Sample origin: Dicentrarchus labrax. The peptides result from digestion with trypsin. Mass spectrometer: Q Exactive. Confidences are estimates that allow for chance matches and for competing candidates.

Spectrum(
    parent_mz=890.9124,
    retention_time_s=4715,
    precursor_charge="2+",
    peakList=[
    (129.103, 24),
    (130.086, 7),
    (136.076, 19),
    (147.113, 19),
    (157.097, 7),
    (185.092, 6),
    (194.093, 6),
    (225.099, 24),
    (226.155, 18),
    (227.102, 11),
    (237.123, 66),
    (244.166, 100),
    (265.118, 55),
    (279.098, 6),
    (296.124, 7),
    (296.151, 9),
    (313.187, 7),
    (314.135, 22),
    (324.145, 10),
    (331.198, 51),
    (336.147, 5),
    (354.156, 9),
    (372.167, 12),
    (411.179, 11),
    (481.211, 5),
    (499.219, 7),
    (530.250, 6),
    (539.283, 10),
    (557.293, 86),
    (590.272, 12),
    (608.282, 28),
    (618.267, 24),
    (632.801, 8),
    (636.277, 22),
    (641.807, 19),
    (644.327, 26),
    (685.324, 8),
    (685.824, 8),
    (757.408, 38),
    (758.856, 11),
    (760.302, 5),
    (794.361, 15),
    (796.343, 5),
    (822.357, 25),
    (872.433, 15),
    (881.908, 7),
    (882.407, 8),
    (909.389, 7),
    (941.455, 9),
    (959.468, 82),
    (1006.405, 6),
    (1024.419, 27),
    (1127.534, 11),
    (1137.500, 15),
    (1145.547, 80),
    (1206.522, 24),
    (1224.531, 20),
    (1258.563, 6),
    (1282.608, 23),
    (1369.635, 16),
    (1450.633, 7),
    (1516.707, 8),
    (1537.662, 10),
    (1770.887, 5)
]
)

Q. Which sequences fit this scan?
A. TYFSHWSDLSPESPK
Probability: 99%

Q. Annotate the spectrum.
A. 129.103 (y1-18) | 130.086 (y1-17) | 136.076 (imm. Y) | 147.113 (y1) | 157.097 (int. SP-28) | 185.092 (int. SP) | 225.099 (int. SH) | 226.155 (y2-18) | 227.102 (int. PE) | 237.123 (a2) | 244.166 (y2) | 265.118 (b2) | 296.124 (int. SPE-18) | 296.151 (int. HW-28) | 313.187 (y3-18) | 314.135 (int. SPE) | 324.145 (int. HW) | 331.198 (y3) | 354.156 (int. FSH-18) | 372.167 (int. FSH) | 411.179 (int. SHW) | 481.211 (b4-18) | 499.219 (b4) | 539.283 (y5-18) | 557.293 (y5) | 608.282 (a5) | 618.267 (b5-18) | 632.801 (y11-18(2+)) | 636.277 (b5) | 641.807 (y11(2+)) | 644.327 (y6) | 685.324 (y12(2+)) | 685.824 (y12(2+) 13C) | 757.408 (y7) | 758.856 (y13(2+)) | 794.361 (a6) | 822.357 (b6) | 872.433 (y8) | 881.908 (parent-18(2+)) | 882.407 (parent-17(2+)) | 909.389 (b7) | 941.455 (y9-18) | 959.468 (y9) | 1006.405 (b8-18) | 1024.419 (b8) | 1127.534 (y10-18) | 1137.500 (b9) | 1145.547 (y10) | 1206.522 (b10-18) | 1224.531 (b10) | 1282.608 (y11) | 1369.635 (y12) | 1450.633 (b12) | 1516.707 (y13) | 1537.662 (b13)

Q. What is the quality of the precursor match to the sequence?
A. With a calculated m/z of 890.9125, the error comes to -0.1 ppm.

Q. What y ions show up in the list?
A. y1, y2, y3, y5, y6, y7, y8, y9, y10, y11, y12 and y13.

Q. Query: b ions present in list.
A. b2, b4, b5, b6, b7, b8, b9, b10, b12 and b13.

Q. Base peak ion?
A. The annotation at m/z 244.166 is y2, which stands for the last 2 residues (PK), charge 1+.